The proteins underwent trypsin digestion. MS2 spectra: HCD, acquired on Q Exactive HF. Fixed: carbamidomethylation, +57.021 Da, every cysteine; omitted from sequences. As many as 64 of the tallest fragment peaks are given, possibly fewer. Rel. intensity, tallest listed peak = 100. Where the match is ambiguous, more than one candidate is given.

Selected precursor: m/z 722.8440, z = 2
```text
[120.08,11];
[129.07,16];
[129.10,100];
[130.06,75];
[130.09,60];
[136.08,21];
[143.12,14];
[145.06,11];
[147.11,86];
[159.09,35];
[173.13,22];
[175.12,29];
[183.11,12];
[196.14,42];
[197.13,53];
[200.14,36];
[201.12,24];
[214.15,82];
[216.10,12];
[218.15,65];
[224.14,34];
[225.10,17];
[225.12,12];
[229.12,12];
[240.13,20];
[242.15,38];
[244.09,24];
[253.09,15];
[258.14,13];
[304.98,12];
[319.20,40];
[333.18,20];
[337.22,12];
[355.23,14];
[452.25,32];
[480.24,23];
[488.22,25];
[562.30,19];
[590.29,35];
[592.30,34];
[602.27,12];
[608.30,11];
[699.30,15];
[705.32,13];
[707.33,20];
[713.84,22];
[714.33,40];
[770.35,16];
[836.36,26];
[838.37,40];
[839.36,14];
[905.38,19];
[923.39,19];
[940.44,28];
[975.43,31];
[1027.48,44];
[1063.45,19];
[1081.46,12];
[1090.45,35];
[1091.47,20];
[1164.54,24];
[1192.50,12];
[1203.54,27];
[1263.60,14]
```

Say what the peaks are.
{"y1-H2O": 129.10, "y1": 147.11, "a2": 214.15, "y2": 218.15, "y1-NH3": 130.09, "y3": 319.20, "parent-NH3 2+": 714.33, "y7": 838.37, "b2": 242.15, "y2-H2O": 200.14, "y9": 1090.45, "b5-NH3": 590.29, "imm(W)": 159.09, "b2-H2O": 224.14, "y5": 592.30, "b4-H2O": 452.25, "y8": 975.43, "y10": 1203.54, "b7-NH3": 836.36, "y8 2+": 488.22, "y2-NH3": 201.12, "parent-H2O 2+": 713.84, "y6": 707.33, "b8-NH3": 923.39, "int DH-CO": 225.10, "int DH": 253.09, "b3": 355.23, "y10 2+": 602.27, "b3-H2O": 337.22, "b2-NH3": 225.12, "int LD": 229.12}

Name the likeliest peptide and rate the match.
QLLDHMDSWTAK, 99%

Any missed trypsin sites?
The peptide contains none.

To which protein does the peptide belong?
Transmembrane protein 209 (Tmem209, Q8BRG8), residues 327 to 338.

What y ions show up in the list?
y1, y2, y3, y5, y6, y7, y8, y9 and y10.

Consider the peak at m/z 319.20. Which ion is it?
You are looking at y3 at m/z 319.20, which corresponds to the last 3 residues (TAK), charge 1+.